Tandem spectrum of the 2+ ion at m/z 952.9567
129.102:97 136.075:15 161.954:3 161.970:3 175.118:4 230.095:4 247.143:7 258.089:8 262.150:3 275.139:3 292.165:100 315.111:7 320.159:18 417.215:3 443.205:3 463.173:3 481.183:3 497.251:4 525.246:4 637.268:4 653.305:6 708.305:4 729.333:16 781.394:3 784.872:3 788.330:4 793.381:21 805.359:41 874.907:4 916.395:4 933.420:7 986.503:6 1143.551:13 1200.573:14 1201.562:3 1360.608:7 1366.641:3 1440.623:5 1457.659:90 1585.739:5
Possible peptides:
* (cam)-VYKPC(cam)GPIQPATC(cam)NSR (confidence 0.85)
* anything else (confidence 0.15)
Modified residues: carbamidomethylation on the N-terminus, carbamidomethylation on C5 and carbamidomethylation on C13; Mass error: -2.3 ppm; Organism: Homo sapiens; Precursor neutral mass: 1903.899 Da; Stretches of unproven order: P7-I8, T12-N14
Fragment assignments: 175.118 y1, 262.150 y2, 637.268 y5, 708.305 y6, 805.359 y7, 933.420 y8, 1143.551 y10, 1200.573 y11, 1360.608 y12, 1457.659 y13, 729.333 y13^2, 1585.739 y14, 793.381 y14^2, 874.907 y15^2, 320.159 b2, 788.330 y7-17, 916.395 y8-17, 1440.623 y13-17, 784.872 y14-17^2, 129.102 a1, 292.165 a2, 230.095 int. PC(cam)-28, 258.089 int. PC(cam), 315.111 int. PC(cam)G, 443.205 int. KPC(cam)G, 525.246 int. PC(cam)GPI, 653.305 int. PC(cam)GPIQ, 136.075 immonium Y

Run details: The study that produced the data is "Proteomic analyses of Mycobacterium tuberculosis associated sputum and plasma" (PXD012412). Species listed for the study: Mycobacterium tuberculosis and Homo sapiens. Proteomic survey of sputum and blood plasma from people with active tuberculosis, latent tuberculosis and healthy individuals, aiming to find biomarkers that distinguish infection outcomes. Recorded for this sample: extract: FASP tryptic digest. The digest was prepared with trypsin. Spectra were recorded on Q Exactive using HCD fragmentation.